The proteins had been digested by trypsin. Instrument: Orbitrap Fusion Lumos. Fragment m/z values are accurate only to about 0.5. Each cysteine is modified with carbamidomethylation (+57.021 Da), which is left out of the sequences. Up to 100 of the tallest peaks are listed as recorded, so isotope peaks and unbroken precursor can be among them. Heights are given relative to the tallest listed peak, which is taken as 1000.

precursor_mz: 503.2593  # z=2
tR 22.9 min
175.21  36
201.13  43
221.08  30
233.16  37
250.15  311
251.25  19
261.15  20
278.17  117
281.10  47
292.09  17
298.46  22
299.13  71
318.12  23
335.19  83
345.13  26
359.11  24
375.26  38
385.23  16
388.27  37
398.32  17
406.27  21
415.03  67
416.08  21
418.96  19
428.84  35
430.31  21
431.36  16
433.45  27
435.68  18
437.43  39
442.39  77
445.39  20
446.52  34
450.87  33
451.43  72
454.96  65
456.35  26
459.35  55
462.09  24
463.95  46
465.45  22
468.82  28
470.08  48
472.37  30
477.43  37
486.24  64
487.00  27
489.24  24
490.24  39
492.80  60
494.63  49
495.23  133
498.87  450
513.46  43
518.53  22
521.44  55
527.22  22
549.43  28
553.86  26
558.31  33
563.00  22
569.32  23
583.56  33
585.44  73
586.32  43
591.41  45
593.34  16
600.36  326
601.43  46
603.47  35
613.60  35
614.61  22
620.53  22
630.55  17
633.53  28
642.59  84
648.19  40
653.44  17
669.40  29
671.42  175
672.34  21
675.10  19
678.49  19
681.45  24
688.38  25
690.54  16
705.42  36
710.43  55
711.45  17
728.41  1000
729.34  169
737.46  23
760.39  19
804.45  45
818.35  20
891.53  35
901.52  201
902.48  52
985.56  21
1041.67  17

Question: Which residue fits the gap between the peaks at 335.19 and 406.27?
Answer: Gap: 71.08 | Match: alanine (A) | Residue mass: 71.04

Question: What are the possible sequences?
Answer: NYGATGPVAR
Match confidence: 0.99
Not ruled out: none

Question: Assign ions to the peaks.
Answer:
  175.21 y1
  250.15 a2
  261.15 b2-NH3
  278.17 b2
  318.12 b3-NH3
  335.19 b3
  388.27 b4-H2O
  406.27 b4
  442.39 y4
  489.24 b5-H2O
  490.24 b5-NH3
  495.23 p-NH3++
  600.36 y6
  601.43 y6 13C
  671.42 y7
  672.34 y7 13C
  710.43 y8-H2O
  728.41 y8
  729.34 y8 13C
  760.39 b8
  891.53 y9

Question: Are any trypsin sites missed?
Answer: There are none.